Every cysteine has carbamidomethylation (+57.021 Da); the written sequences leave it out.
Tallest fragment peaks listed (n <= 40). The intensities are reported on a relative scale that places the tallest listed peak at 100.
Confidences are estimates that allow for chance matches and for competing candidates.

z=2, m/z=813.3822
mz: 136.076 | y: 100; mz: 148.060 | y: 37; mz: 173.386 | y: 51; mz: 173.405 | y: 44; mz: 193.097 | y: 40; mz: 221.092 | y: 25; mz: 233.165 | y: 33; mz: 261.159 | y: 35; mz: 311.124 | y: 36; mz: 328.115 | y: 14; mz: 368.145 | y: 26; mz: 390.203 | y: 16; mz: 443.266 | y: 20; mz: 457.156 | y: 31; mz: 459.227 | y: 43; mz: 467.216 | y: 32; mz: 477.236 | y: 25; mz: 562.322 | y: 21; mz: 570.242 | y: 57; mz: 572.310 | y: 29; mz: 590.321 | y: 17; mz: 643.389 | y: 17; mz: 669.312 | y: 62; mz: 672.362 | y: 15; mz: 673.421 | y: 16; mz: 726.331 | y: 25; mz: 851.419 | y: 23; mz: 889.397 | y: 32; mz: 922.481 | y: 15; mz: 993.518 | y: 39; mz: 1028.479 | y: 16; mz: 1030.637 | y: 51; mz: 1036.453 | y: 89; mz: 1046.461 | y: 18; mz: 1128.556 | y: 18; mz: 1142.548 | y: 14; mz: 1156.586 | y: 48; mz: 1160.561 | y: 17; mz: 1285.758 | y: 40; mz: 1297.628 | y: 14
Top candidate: FLESIPDDEIVGYE
Conf.: 0.99
Theoretical neutral mass: 1624.7508 Da
Precursor error: -0.6 ppm
Species: Ferrimicrobium acidiphilum
Precursor neutral mass: 1624.750 Da
Peaks accounted for:
mz: 136.076 | y: 100 | ion: imm(Y); mz: 148.060 | y: 37 | ion: y1; mz: 173.386 | y: 51 | ion: n/a; mz: 173.405 | y: 44 | ion: n/a; mz: 193.097 | y: 40 | ion: int(GY-CO); mz: 221.092 | y: 25 | ion: int(GY); mz: 233.165 | y: 33 | ion: a2; mz: 261.159 | y: 35 | ion: b2; mz: 311.124 | y: 36 | ion: y2; mz: 328.115 | y: 14 | ion: int(PDD); mz: 368.145 | y: 26 | ion: y3; mz: 390.203 | y: 16 | ion: b3; mz: 443.266 | y: 20 | ion: n/a; mz: 457.156 | y: 31 | ion: int(PDDE); mz: 459.227 | y: 43 | ion: b4-H2O; mz: 467.216 | y: 32 | ion: y4; mz: 477.236 | y: 25 | ion: b4; mz: 562.322 | y: 21 | ion: a5; mz: 570.242 | y: 57 | ion: int(PDDEI); mz: 572.310 | y: 29 | ion: b5-H2O; mz: 590.321 | y: 17 | ion: b5; mz: 643.389 | y: 17 | ion: n/a; mz: 669.312 | y: 62 | ion: int(PDDEIV); mz: 672.362 | y: 15 | ion: n/a; mz: 673.421 | y: 16 | ion: n/a; mz: 726.331 | y: 25 | ion: n/a; mz: 851.419 | y: 23 | ion: n/a; mz: 889.397 | y: 32 | ion: n/a; mz: 922.481 | y: 15 | ion: n/a; mz: 993.518 | y: 39 | ion: n/a; mz: 1028.479 | y: 16 | ion: n/a; mz: 1030.637 | y: 51 | ion: n/a; mz: 1036.453 | y: 89 | ion: y9; mz: 1046.461 | y: 18 | ion: b9; mz: 1128.556 | y: 18 | ion: n/a; mz: 1142.548 | y: 14 | ion: n/a; mz: 1156.586 | y: 48 | ion: n/a; mz: 1160.561 | y: 17 | ion: n/a; mz: 1285.758 | y: 40 | ion: n/a; mz: 1297.628 | y: 14 | ion: b12-H2O

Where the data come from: Origin (species): Ferrimicrobium acidiphilum DSM 19497. Sample conditions: run type: fraction series; strain: DSM 19497; material: cells; fraction: basic reverse phase fraction 06. Digestion was done with trypsin. Fragment spectra were generated by HCD and measured on Orbitrap Fusion.